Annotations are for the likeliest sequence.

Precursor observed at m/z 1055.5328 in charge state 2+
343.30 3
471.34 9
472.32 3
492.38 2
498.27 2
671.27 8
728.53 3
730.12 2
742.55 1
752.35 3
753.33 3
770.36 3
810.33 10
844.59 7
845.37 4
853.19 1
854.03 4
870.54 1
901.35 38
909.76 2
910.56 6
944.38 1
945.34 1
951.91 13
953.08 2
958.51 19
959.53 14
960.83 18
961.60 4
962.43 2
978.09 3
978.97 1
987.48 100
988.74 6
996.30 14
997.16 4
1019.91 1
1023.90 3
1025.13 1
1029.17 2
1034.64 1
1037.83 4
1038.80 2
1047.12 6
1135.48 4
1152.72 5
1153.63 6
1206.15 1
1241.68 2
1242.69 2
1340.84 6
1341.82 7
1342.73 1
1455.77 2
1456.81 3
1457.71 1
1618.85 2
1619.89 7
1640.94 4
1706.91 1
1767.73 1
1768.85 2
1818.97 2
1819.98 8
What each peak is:
y5: 492.38
y7 +DY: 770.36
y10 +PWV: 1152.72
b1 +[TMT6plex]-I: 343.30
b2 +Q: 471.34
b7: 958.51
b9 +PW: 1241.68
b10 +V: 1340.84
b12 +DY: 1618.85
b14 +SI: 1818.97
y7-H2O: 752.35
b2 isotope: 472.32
b7 isotope: 959.53
b9 isotope: 1242.69
Top candidate: [TMT6plex]-IQPSSSEPWVDYSITAT (0.90)
Formula: C92[13C]4H145N20[15N]O32
Theoretical neutral mass: 2109.0469 Da
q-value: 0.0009
Termini: one end was not made by the enzyme

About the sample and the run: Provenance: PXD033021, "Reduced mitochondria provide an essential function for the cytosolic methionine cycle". Derived from Paratrimastix pyriformis. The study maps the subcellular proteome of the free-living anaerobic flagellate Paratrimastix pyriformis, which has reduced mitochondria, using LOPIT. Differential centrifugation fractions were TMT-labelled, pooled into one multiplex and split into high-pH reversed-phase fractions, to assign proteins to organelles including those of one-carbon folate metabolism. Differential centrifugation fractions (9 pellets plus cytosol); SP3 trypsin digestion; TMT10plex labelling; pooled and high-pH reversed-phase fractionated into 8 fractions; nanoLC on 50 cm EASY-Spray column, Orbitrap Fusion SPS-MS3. Experimental condition: material: cells; tmt channels: differential centrifugation subcellular fractions (LOPIT). Digestion was done with trypsin. The fragmentation method was CID, and the measurements were made on Orbitrap Fusion. Fragment masses are of low resolution, good to about 0.5 m/z.